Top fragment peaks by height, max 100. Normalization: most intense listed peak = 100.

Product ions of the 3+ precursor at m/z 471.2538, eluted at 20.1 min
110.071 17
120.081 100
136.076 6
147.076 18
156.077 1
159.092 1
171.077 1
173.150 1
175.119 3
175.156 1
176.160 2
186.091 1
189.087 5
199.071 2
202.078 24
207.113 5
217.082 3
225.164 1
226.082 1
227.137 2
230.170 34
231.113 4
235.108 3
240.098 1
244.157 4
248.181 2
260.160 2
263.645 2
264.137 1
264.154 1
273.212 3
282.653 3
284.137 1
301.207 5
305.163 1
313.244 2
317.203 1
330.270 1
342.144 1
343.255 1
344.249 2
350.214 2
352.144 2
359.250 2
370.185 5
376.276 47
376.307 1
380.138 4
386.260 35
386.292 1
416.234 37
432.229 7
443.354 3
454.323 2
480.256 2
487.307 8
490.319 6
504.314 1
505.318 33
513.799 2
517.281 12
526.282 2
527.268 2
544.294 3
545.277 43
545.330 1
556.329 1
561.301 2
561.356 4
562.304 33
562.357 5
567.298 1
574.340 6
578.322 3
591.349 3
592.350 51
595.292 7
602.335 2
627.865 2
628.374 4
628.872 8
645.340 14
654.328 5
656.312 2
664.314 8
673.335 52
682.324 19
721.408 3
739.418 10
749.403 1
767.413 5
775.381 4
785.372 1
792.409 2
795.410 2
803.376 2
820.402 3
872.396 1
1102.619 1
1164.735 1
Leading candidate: [+229.1629]-ADEQFSEK[+229.1629]
Certainty: confident, 99%
Molecular formula: C56[13C]8H100N12[15N]2O21 | Calculated mass: 1410.7397 Da | Intensity explained: 62% | Protein: DUF1016 domain-containing protein (EU348_14860, A0A411DPY4) | Position in protein: 175-182 | Observed mass: 1410.740 Da
Fragment ions:
  120.081 immonium F
  189.087 int SE-CO
  199.071 int SE-H2O
  207.113 int FS-CO
  217.082 int SE
  230.170 whole tag
  235.108 int FS
  244.157 y2-H2O++
  273.212 a1
  301.207 b1
  359.250 y1-NH3
  376.276 y1
  416.234 b2
  487.307 y2-H2O
  505.318 y2
  517.281 a3
  527.268 b3-H2O
  545.277 b3
  574.340 y3-H2O
  592.350 y3
  645.340 a4
  656.312 b4-NH3
  673.335 b4
  721.408 y4-H2O
  739.418 y4
  792.409 a5
  803.376 b5-NH3
  820.402 b5

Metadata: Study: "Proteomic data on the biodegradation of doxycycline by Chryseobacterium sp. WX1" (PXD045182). Sample organism: Chryseobacterium sp. P567. Sample conditions: strain: WX1; material: cells; time: 24 h; medium: doxycycline degradation medium. The protease here was trypsin. Instrument: Orbitrap Exploris 480; fragmentation: HCD.